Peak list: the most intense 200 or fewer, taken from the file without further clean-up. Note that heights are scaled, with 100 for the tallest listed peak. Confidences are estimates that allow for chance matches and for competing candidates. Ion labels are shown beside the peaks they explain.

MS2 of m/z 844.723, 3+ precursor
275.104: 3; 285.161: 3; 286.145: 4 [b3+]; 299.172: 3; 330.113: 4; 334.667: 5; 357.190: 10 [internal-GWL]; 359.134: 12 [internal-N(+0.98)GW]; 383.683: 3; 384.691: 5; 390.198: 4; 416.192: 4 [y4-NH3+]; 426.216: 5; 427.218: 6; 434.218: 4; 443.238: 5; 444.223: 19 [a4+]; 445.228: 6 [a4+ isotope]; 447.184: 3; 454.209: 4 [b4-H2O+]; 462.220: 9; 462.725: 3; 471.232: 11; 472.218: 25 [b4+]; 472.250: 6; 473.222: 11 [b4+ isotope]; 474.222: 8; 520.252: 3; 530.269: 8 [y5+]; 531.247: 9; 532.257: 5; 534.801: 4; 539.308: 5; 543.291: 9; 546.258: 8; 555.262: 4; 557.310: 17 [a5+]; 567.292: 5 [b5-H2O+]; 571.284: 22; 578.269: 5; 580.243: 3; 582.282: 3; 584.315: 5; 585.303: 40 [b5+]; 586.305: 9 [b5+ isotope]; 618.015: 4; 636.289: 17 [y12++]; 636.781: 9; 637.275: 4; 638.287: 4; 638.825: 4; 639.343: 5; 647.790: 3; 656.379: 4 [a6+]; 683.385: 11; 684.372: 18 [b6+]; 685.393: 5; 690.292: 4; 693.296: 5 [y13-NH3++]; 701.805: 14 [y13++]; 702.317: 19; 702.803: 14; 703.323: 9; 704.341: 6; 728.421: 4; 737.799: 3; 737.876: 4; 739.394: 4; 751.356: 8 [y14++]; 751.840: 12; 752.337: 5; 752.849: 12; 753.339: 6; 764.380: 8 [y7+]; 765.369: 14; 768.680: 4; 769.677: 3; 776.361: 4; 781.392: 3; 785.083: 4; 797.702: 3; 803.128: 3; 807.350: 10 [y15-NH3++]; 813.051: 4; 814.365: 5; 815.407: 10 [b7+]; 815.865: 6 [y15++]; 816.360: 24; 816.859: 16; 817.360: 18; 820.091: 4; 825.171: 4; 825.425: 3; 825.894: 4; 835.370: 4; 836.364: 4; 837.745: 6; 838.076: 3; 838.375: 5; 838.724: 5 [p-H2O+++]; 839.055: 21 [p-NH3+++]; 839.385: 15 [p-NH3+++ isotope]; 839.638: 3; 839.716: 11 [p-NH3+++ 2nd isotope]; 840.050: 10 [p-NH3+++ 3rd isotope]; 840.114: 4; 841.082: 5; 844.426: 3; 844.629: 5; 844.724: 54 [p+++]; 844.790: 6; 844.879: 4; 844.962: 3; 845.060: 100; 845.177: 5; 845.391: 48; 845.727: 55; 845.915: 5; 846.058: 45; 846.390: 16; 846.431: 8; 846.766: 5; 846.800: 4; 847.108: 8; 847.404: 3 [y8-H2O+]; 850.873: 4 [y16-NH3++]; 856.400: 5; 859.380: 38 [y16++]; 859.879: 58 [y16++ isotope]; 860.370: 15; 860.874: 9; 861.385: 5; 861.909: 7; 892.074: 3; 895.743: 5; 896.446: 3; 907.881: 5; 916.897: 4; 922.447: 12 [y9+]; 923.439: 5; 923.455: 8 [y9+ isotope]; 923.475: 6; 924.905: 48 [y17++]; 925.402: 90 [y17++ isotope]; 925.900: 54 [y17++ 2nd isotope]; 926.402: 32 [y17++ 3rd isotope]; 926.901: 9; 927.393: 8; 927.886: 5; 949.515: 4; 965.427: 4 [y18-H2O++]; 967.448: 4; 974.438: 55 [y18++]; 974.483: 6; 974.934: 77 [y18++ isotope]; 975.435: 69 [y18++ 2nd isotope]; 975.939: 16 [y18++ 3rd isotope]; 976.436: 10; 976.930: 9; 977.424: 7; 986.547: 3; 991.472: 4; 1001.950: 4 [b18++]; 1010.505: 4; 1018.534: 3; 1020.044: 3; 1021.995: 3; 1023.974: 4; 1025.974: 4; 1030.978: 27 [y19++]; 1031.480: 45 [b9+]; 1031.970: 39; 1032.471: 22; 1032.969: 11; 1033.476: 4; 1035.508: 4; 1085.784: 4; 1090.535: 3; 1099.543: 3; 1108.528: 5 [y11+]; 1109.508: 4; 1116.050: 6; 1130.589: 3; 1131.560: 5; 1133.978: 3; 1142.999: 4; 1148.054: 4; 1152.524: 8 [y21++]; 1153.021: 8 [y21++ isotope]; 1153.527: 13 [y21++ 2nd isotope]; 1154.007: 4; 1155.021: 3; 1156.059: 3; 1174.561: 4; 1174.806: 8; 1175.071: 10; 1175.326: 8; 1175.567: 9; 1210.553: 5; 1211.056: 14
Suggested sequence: IN(+0.98)GWLVMSEVMYADGTPHPSNGR [0.95]
Modifications: deamidation on N2
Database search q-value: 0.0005

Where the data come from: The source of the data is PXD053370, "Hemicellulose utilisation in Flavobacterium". The sample material stems from Flavobacterium sp. F52. Sample conditions: strain: DSM2064 (UW101); material: whole cells; medium: minimal A medium with glucose. Proteolytic enzyme: trypsin. What were the spectra measured on? Orbitrap Fusion.